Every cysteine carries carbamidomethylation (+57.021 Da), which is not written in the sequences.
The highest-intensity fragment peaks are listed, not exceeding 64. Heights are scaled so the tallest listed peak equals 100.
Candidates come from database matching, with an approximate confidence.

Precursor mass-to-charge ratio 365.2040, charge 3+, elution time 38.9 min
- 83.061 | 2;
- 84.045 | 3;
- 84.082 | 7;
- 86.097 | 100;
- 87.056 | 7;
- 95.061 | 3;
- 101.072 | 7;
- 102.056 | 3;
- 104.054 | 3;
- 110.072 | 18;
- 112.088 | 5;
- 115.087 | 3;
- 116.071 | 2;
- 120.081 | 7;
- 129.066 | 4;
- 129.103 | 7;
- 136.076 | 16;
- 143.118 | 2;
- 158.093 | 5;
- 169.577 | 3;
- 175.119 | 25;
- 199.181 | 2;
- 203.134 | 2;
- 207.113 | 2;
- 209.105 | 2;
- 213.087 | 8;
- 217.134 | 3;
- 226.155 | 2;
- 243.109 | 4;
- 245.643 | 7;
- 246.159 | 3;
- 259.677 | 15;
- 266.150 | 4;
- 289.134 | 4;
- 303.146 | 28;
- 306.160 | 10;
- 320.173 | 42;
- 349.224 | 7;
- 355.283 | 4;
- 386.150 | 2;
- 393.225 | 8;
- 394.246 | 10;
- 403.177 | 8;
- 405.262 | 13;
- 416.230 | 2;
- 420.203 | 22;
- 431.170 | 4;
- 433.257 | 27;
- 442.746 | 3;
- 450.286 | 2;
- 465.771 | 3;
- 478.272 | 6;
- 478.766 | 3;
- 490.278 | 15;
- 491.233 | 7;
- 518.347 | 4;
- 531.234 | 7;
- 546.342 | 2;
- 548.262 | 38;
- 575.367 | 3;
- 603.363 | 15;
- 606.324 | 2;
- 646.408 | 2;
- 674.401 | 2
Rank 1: YRIIGANMR (0.99)
Modified residues: none | Chemical formula: C47H80N16O12S | Precursor mass error: +3.6 ppm | Share of listed intensity explained: 70% | Bond coverage: 8 of 8 | Neutral mass: 1092.590 Da | Order not fixed by the main ion series: none
Assignments:
mz,ion
175.119,y1+
306.160,y2+
420.203,y3+
548.262,y5+
465.771,y8++
320.173,b2+
433.257,b3+
217.134,b3++
546.342,b4+
603.363,b5+
674.401,b6+
158.093,y1-NH3+
289.134,y2-NH3+
403.177,y3-NH3+
531.234,y5-NH3+
303.146,b2-NH3+
416.230,b3-NH3+
405.262,a3+
518.347,a4+
575.367,a5+
646.408,a6+
101.072,GA-CO internal
129.066,GA internal
243.109,GAN internal
86.097,L/I immonium
87.056,N immonium
104.054,M immonium
112.088,R-NH3 immonium
136.076,Y immonium

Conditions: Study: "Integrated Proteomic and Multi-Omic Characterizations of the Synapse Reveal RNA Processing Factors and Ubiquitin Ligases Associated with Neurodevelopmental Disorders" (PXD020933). Organisms in this study: Homo sapiens and Mus musculus. PSD fractionation (sucrose/Triton/deoxycholate) or antibody immunoprecipitation from cortex lysate; SDS-PAGE, gel slices trypsin-digested, peptides extracted, stage-tip desalting; nanoLC (EASY-nLC1200) on Q Exactive Plus Orbitrap. Sample conditions: material: cortex; genotype: wild type; treatment: immunoprecipitation with anti-CUL3; time: adult; extract: immunoprecipitate. Digestion enzyme: trypsin. Fragmentation: HCD.